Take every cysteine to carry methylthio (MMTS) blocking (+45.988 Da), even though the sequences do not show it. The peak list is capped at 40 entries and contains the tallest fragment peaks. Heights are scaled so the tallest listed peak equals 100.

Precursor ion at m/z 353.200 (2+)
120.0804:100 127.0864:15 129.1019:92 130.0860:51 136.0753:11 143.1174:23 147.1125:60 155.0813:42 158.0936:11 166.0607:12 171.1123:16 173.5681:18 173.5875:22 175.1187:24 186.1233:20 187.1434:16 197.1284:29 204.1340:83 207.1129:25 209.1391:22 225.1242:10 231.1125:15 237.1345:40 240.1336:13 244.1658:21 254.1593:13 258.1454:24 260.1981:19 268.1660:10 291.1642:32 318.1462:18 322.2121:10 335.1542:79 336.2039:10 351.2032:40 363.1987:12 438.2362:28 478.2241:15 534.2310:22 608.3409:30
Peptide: PGLSFGK [very likely]
PTMs: none | Formula: C33H52N8O9 | Calculated mass: 704.3857 Da | Backbone bonds with an ion: 6 of 6 | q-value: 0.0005 | Measured neutral mass: 704.385 Da | Termini: one end was not made by the enzyme
What each peak is:
y1+ 147.11
y2+ 204.13
y3+ 351.20
y4+ 438.24
y6+ 608.34
b2+ 155.08
b3+ 268.17
y1-H2O+ 129.10
y1-NH3+ 130.09
y2-H2O+ 186.12
a2+ 127.09
int(GLS-H2O) 240.13
int(GLS) 258.15
immonium F 120.08

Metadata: The analysed material came from Mus musculus. Sample details: material: lacrimal gland; strain: NOR/LtJ (NOD-derived); health: Sjögren's disease model (dry eye); time: 38 weeks of age; extract: urea lysate, S-Trap tryptic digest. Protein cleavage by trypsin. Note that the data were acquired on Orbitrap Fusion ETD with HCD fragmentation.